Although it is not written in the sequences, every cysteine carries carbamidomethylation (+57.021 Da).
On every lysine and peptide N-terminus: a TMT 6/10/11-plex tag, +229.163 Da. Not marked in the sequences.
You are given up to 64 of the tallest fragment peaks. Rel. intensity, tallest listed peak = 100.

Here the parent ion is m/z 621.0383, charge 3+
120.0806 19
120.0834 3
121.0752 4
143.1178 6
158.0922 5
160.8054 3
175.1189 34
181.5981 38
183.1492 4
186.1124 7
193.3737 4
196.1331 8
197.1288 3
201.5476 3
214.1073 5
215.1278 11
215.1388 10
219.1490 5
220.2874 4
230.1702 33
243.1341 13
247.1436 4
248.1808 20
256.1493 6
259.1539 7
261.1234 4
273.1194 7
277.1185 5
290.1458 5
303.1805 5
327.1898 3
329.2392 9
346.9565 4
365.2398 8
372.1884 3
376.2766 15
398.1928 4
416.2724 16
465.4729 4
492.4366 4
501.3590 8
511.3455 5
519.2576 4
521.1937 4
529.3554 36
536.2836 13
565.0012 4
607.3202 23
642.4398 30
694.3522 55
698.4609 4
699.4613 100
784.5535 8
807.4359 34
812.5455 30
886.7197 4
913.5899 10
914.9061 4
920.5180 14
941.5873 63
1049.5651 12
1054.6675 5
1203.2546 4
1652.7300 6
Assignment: VSLLGLEILSAFVDR
Confidence: 0.99
Modifications: only the fixed ones; Formula: C83[13C]4H146N19[15N]O24; Theoretical neutral mass: 1860.0923 Da; Precursor mass error: +0.4 ppm; Share of listed intensity explained: 73%; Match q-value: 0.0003
Assigned peaks: Imm-F 120.0806, y1-17 158.0922, y1 175.1189, int. LE-28 215.1388, int. FV-28 219.1490, tag ion 230.1702, int. LE 243.1341, int. FV 247.1436, y2-17 273.1194, y2 290.1458, b1 329.2392, y3-17 372.1884, b2 416.2724, a3 501.3590, b3-18 511.3455, y4-17 519.2576, b3 529.3554, y4 536.2836, y5 607.3202, b4 642.4398, y6 694.3522, b5 699.4613, a6 784.5535, y7 807.4359, b6 812.5455, a7 913.5899, y8 920.5180, b7 941.5873, y9 1049.5651, b8 1054.6675

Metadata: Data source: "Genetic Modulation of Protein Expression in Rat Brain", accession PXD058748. The origin of the sample is Rattus norvegicus. Sample conditions: material: whole brain. Protein digestion was performed with trypsin. Acquisition: HCD on Orbitrap Fusion.